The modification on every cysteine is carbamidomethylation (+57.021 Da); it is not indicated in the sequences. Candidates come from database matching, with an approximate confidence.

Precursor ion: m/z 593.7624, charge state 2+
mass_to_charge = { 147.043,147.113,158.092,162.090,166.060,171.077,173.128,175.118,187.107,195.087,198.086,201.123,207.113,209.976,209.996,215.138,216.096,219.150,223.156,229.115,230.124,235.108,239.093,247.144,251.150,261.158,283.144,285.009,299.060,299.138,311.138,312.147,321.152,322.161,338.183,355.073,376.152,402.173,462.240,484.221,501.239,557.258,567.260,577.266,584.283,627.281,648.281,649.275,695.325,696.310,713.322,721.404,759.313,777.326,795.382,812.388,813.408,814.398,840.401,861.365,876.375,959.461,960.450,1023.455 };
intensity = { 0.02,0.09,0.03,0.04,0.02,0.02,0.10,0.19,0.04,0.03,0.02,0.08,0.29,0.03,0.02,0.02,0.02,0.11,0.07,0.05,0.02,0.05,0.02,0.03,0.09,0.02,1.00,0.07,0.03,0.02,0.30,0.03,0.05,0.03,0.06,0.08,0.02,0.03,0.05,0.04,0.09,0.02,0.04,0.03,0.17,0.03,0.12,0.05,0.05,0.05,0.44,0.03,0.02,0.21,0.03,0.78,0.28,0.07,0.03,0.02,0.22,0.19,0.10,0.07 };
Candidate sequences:
#1 YFVEM(ox)YYR [99%]
Mods: oxidation on M5
Chemical formula: C57H75N11O15S
Calculated monoisotopic mass: 1185.5165 Da
Explained intensity: 62%
Bond coverage: 7 of 7
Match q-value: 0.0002
Source protein: Prostatic acid phosphatase (ACP3, P15309)
Protein positions: 325-332
Protein's organism: Homo sapiens
Measured neutral mass: 1185.510 Da
Residues the ladder does not order: none
Ion assignments: 175.118 (y1), 338.183 (y2), 501.239 (y3), 648.281 (y4), 777.326 (y5), 876.375 (y6), 1023.455 (y7), 311.138 (b2), 158.092 (y1-NH3), 321.152 (y2-NH3), 484.221 (y3-NH3), 584.283 (y4-CH4SO), 713.322 (y5-CH4SO), 759.313 (y5-H2O), 812.388 (y6-CH4SO), 959.461 (y7-CH4SO), 283.144 (a2), 376.152 (int(VEM(ox)))

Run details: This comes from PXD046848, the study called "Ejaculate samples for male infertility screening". The origin of the sample is Homo sapiens. The study compares the proteome of whole ejaculate with the proteomes of seminal plasma and spermatozoa separated from the same ejaculate. The aim is to judge whether ejaculate can serve as a simple specimen for protein markers of male fertility. Semen came from three healthy normozoospermic fertile donors; each fraction was measured by label-free shotgun proteomics with technical replicate injections. Sample conditions: material: seminal plasma; clinical group: healthy normozoospermic fertile. The peptides result from digestion with trypsin. Instrument of acquisition: Q Exactive HF.